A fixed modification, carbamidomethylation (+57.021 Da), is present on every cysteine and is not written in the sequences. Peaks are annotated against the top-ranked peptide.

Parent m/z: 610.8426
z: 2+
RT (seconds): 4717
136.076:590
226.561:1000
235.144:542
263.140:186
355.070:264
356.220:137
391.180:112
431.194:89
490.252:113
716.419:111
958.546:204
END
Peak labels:
imm(Y) 136.076
a2 235.144
b2 263.140
int LEL 356.220
y3 391.180
y4 490.252
y6 716.419
y8 958.546
Best hit: YVLELIVDEK
Chance of being right: 0.90
Theoretical neutral mass: 1219.6700 Da
Error: +0.5 ppm
Intensity explained: 60%
Cleavages seen: 4 of 9
Stretches of unproven order: Y1-V2, L3-E4, D8-K10

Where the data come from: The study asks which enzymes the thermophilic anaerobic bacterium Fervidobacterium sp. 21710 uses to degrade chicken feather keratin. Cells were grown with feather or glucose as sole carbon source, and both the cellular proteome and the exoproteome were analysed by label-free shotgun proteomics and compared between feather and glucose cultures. Proteins extracted by bead-beating, short SDS-PAGE migration, single band excised, cysteines alkylated, trypsin digestion; peptides analysed on Orbitrap Exploris 480 in data-dependent mode; spectral counting. Sample conditions: organism: Fervidobacterium sp; strain: DSM 21710; genome: CP126500. Proteins were cut into peptides with trypsin. Measured on Orbitrap Exploris 480.